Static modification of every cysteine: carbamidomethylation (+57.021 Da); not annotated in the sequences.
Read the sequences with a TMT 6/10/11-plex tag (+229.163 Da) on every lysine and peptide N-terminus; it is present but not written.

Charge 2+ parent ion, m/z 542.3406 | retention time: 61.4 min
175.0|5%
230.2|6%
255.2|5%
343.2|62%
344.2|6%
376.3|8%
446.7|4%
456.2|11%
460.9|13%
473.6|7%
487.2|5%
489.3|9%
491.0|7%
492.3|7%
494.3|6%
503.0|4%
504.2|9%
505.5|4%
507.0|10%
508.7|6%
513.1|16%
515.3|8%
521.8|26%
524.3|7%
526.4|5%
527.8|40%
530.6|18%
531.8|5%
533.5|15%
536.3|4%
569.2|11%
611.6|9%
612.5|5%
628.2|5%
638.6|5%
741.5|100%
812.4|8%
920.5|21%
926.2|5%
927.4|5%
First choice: LLLENPR - 50%; LLLGDAPR - 15%; anything else - 35%
Fragment assignments for the leading candidate: y1+ = 175.0 | y4+ = 515.3 | y5+ = 628.2 | y6+ = 741.5 | b1+ = 343.2 | b2+ = 456.2 | b3+ = 569.2 | b5+ = 812.4 | y2-NH3+ = 255.2 | parent-H2O++ = 533.5

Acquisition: Source species: Homo sapiens. Sample conditions: run type: fraction series; material: hiPSC-derived pancreatic endocrine cells and adult pancreatic islets (mixed in TMT pool); extract: basic pH reversed-phase peptide fraction. Proteolysis was carried out with trypsin. MS instrument: Orbitrap Fusion | fragmentation: CID. Fragment tolerance: 0.5 m/z.